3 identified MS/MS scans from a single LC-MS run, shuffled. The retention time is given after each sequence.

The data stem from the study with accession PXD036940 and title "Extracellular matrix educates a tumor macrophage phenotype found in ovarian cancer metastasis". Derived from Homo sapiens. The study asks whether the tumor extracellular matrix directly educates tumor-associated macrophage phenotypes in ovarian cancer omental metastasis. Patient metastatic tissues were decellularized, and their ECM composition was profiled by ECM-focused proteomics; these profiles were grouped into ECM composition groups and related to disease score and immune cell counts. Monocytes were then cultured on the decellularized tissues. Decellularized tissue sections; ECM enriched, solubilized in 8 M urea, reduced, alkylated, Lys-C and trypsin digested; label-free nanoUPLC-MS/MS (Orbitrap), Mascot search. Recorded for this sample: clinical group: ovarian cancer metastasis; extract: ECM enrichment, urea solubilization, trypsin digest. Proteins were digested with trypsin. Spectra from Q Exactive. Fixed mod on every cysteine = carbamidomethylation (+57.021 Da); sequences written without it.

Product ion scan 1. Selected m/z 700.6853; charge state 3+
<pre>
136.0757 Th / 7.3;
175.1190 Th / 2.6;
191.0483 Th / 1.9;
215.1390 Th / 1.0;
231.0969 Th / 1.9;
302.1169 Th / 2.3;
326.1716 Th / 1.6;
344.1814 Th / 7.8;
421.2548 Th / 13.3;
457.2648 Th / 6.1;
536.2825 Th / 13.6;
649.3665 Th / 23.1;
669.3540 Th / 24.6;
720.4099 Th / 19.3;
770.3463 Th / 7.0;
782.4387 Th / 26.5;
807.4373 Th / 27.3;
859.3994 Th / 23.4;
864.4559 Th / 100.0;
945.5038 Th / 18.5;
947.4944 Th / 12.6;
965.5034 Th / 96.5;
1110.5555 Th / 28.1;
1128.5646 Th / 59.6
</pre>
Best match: [+43.0058]-M[+15.9949]KPLDGSALYTGSALDFVR
ID confidence: 85%
Also possible: nothing close
Explained peaks: {"y1": 175.1190, "y3": 421.2548, "y4": 536.2825, "y5": 649.3665, "y6": 720.4099, "y7": 807.4373, "y8": 864.4559, "y9": 965.5034, "y10": 1128.5646, "b1": 191.0483, "b8": 859.3994, "y9-H2O": 947.4944, "y10-H2O": 1110.5555, "b2-NH3": 302.1169, "b7-H2O": 770.3463, "int. PLD": 326.1716, "immonium Y": 136.0757}
RT (min): 100.3

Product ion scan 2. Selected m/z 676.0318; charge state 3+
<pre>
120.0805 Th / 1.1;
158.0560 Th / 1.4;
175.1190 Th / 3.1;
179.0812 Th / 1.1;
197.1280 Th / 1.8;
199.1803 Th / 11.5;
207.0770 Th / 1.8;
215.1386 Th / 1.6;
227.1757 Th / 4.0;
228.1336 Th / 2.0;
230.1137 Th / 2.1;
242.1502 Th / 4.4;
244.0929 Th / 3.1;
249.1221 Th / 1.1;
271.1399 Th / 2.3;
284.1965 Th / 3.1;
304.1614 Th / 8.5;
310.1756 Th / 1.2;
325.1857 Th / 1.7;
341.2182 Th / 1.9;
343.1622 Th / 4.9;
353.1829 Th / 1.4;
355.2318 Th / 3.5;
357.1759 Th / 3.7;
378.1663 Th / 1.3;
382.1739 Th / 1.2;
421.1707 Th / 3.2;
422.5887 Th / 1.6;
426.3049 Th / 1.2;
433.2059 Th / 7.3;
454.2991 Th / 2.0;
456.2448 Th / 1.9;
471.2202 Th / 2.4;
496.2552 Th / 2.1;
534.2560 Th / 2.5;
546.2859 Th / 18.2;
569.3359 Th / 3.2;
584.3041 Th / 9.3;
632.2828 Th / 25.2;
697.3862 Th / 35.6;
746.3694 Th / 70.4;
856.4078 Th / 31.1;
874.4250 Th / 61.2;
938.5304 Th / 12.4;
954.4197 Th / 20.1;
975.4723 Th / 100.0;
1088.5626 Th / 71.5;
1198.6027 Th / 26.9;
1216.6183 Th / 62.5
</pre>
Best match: IIGAVDQIQLTQAQ[+0.9840]LEER
ID confidence: 95%
Also possible: nothing close
Explained peaks: {"y1": 175.1190, "y2": 304.1614, "y3": 433.2059, "y4": 546.2859, "y6": 746.3694, "y7": 874.4250, "y8": 975.4723, "y9": 1088.5626, "y10": 1216.6183, "b2": 227.1757, "b3": 284.1965, "b4": 355.2318, "b5": 454.2991, "b6": 569.3359, "b7": 697.3862, "b9": 938.5304, "y7-H2O": 856.4078, "y10-H2O": 1198.6027, "a2": 199.1803, "a5": 426.3049, "int. LT-H2O": 197.1280, "int. LT": 215.1386, "int. GAV": 228.1336, "int. TQ": 230.1137, "int. QI": 242.1502, "int. DQ": 244.0929, "int. IGAV": 341.2182, "int. VDQ": 343.1622, "int. DQI": 357.1759, "int. VDQI": 456.2448}
RT (min): 90.3

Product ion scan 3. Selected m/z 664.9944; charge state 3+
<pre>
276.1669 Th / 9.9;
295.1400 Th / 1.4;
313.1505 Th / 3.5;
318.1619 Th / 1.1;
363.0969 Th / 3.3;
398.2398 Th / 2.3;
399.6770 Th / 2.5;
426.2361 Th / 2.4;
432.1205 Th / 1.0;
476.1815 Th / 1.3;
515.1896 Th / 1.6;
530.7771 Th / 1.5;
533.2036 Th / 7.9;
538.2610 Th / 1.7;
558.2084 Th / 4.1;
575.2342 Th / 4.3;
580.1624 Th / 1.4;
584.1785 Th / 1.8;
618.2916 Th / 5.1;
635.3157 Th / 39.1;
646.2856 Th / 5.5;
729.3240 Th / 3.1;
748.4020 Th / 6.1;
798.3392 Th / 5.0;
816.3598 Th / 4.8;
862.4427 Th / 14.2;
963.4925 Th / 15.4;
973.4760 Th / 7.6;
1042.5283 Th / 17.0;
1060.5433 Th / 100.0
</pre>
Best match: CSDLGLTSVPTNIPFDTR
ID confidence: 99%
Also possible: nothing close
Explained peaks: {"y2": 276.1669, "y4": 538.2610, "y5": 635.3157, "y5 2+": 318.1619, "y6": 748.4020, "y7": 862.4427, "y8": 963.4925, "y9": 1060.5433, "y9 2+": 530.7771, "b3": 363.0969, "b4": 476.1815, "b5": 533.2036, "b6": 646.2856, "y5-NH3": 618.2916, "y9-H2O": 1042.5283, "b5-H2O": 515.1896, "b7-H2O": 729.3240, "b8-H2O": 816.3598, "int. PTN-H2O": 295.1400, "int. PTN": 313.1505, "int. PTNI": 426.2361}
RT (min): 95.7